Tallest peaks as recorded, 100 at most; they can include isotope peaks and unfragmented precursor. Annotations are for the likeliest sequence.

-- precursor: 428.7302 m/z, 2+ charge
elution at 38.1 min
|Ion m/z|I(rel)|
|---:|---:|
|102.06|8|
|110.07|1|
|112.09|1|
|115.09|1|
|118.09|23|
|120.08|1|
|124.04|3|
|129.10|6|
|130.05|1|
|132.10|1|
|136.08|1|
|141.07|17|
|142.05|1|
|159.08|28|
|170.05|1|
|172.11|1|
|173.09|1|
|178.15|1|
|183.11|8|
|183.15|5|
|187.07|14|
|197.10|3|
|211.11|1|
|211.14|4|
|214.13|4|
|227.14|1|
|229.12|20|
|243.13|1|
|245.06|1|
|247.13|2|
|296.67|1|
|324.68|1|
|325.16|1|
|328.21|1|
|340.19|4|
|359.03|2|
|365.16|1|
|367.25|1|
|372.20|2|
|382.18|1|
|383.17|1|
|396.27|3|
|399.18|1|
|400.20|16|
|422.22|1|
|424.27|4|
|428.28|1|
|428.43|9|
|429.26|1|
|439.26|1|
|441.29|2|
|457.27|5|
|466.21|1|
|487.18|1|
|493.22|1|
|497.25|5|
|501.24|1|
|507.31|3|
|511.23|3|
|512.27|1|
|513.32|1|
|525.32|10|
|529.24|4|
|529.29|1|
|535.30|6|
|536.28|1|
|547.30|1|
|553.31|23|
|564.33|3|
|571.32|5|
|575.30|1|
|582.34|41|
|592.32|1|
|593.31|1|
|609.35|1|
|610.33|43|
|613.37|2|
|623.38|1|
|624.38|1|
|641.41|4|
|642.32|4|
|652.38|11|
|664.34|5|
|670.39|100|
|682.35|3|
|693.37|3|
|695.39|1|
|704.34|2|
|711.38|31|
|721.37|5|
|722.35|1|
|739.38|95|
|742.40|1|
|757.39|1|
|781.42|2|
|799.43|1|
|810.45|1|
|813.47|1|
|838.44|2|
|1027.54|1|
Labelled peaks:
- imm E, 102.06
- imm R-NH3, 112.09
- y1, 118.09
- a2, 159.08
- internal PL-CO, 183.15
- b2, 187.07
- internal PL, 211.14
- internal GR, 214.13
- y2-H2O, 229.12
- internal LE, 243.13
- y2, 247.13
- b6-H2O²⁺, 296.67
- internal PLE, 340.19
- internal RPL, 367.25
- a4, 372.20
- b4-H2O, 382.18
- b4-NH3, 383.17
- b4, 400.20
- internal GRPL, 424.27
- y4-H2O, 439.26
- y4, 457.27
- b5, 497.25
- a6, 582.34
- b6-H2O, 592.32
- b6-NH3, 593.31
- b6, 610.33
- y5, 613.37
- y6-H2O, 652.38
- y6, 670.39
- a7, 711.38
- b7-H2O, 721.37
- b7-NH3, 722.35
- b7, 739.38
- y7-H2O, 781.42
- y7, 799.43
Candidate peptides:
  GEGRPLEV, probability 99%
Elemental formula: C36H61N11O13
Calculated mass: 855.4450 Da
Matched intensity: 74%
Species: Homo sapiens
Measured neutral mass: 855.446 Da
Order not shown by the fragments: none

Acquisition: Origin (species): Homo sapiens. Sample conditions: strain: ECN90 beta-cell line; material: pancreatic beta cells; treatment: interferon-alpha; fraction: even HPLC fractions pool. No protease step here; the peptides were measured undigested. The instrument was Q Exactive HF.